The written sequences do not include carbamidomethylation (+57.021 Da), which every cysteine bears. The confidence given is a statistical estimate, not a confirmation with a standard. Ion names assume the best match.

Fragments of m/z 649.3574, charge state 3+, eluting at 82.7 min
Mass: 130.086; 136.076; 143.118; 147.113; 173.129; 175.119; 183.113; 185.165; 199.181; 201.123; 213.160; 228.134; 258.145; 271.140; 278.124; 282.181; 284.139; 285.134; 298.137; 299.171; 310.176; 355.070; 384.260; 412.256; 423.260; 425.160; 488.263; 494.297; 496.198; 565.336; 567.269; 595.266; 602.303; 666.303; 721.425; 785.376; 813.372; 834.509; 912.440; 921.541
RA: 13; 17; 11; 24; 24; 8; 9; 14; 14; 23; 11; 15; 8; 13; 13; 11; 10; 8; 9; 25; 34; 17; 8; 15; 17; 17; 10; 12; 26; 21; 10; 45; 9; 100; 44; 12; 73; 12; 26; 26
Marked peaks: b6 = 666.303, b7 = 813.372, b5 = 595.266, y7 = 721.425, y2 = 310.176, y9 = 921.541, b4 = 496.198, b8 = 912.440, GVAA internal = 299.171, y1 = 147.113, LS-CO internal = 173.129, LS internal = 201.123, y5 = 565.336, y3 = 423.260, b3 = 425.160, immonium Y = 136.076, GVA internal = 228.134, VL-CO internal = 185.165, y1-NH3 = 130.086, y4 = 494.297, y8 = 834.509, a7 = 785.376, VL internal = 213.160, a5 = 567.269, LS-H2O internal = 183.113, b5(2+) = 298.137, SLG internal = 258.145
Sequence: (ac)-NHMAVAFVLSLGVAALYK
Estimated probability: 0.99
Alternative assignments: n/a
Elemental formula: C91H144N22O23S
Mass error: +0.4 ppm
Share of listed intensity explained: 82%
Bond coverage: 14 of 17
Measured neutral mass: 1945.050 Da

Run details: Sample organism: Homo sapiens. Recorded for this sample: clinical group: histologically normal; time: fetal; material: heart; extract: SDS-PAGE gel protein fractionation; method: gel fractionation, LTQ Orbitrap Velos; fraction: 24. Proteins were proteolysed with trypsin. Fragment ions were generated by HCD.